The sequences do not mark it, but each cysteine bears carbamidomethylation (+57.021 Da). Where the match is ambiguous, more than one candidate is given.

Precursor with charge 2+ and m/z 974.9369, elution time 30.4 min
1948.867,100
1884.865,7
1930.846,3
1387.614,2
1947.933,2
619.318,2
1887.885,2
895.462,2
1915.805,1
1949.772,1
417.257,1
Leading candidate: TESMISM[Oxidation]EEYLSDKNR
Confidence: good, 85%
Modifications: oxidation on M7
Elemental formula: C79H129N21O32S2
Precursor error: +2.0 ppm
Explained intensity: 87%
Bonds covered: 4 of 15
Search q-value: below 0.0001
From protein: AsnC family transcriptional regulator (D1631_15395, A0A3M7TJD9)
Observed mass: 1947.859 Da
Residues the ladder does not order: T1-I5, S6-E9, Y10-L11, S12-D13, K14-R16
Fragment annotation: y3 (417.26), y5 (619.32), y7 (895.46), y11 (1387.61), parent (1948.87)

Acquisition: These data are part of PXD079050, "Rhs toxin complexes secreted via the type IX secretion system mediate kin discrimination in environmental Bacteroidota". Sample from Chryseobacterium nematophagum. The sample: material: culture supernatant (secreted proteins); genotype: wild type; time: overnight culture; extract: TCA precipitation. The enzyme used for digestion was trypsin. What were the spectra measured on? timsTOF HT.